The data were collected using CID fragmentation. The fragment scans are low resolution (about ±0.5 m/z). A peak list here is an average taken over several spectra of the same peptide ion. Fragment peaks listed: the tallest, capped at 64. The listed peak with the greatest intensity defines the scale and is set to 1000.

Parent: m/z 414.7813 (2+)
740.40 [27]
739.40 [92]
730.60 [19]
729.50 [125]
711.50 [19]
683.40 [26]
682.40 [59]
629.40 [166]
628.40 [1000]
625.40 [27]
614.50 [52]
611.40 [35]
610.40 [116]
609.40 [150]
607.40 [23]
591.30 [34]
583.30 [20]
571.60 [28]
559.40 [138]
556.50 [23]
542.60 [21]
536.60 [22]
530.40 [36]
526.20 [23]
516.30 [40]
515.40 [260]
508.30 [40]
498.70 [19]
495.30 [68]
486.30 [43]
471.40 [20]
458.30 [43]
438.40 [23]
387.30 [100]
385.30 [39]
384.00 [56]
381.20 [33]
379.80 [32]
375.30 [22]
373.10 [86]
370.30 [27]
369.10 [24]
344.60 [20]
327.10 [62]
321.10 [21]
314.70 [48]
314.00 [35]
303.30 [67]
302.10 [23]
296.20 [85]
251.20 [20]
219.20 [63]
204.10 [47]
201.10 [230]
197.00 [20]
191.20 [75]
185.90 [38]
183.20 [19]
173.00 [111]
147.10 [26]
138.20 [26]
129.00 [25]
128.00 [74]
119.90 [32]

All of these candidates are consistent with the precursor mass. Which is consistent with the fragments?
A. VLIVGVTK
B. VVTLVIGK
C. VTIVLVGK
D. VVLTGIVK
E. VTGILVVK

Choice C, VTIVLVGK.

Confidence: 99%
Fragment assignments:
m/z 147.10: y1
m/z 173.00: a2
m/z 183.20: b2-H2O
m/z 201.10: b2
m/z 204.10: y2
m/z 296.20: b3-H2O
m/z 303.30: y3
m/z 385.30: a4
m/z 508.30: b5-H2O
m/z 515.40: y5
m/z 516.30: y5 isotope
m/z 607.40: b6-H2O
m/z 625.40: b6
m/z 628.40: y6
m/z 629.40: y6 isotope
m/z 682.40: b7
m/z 683.40: b7 isotope
m/z 711.50: y7-H2O
m/z 729.50: y7
m/z 730.60: y7 isotope